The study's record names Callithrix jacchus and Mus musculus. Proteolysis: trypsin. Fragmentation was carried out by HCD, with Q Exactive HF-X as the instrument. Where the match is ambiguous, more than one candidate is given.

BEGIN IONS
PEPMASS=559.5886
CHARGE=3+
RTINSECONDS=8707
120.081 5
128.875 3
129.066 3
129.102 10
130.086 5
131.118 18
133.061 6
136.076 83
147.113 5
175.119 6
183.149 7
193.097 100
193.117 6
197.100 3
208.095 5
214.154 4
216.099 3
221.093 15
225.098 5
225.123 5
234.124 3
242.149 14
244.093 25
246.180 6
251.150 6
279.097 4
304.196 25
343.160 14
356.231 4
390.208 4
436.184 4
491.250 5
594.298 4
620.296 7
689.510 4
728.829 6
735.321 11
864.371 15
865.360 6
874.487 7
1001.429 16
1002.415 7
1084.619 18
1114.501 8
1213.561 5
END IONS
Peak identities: y1 at 175.119, y3 at 390.208, y4 at 491.250, y5 at 620.296, y6 at 735.321, y7 at 864.371, y8 at 1001.429, y9 at 1114.501, y10 at 1213.561, y12++ at 728.829, b2 at 221.093, a2 at 193.097, int(TN) at 216.099, int(DQ) at 244.093, int(LH) at 251.150, int(YD) at 279.097, int(DQV) at 343.160, immonium Y at 136.076
Putative peptide: GYDQVLHEDETTNR
Posterior probability: 99%
Elemental formula: C69H105N21O28
Error: +0.1 ppm
Cleavages seen: 10 of 13
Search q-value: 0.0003
Neutral mass: 1675.744 Da
Termini: one end was not made by the enzyme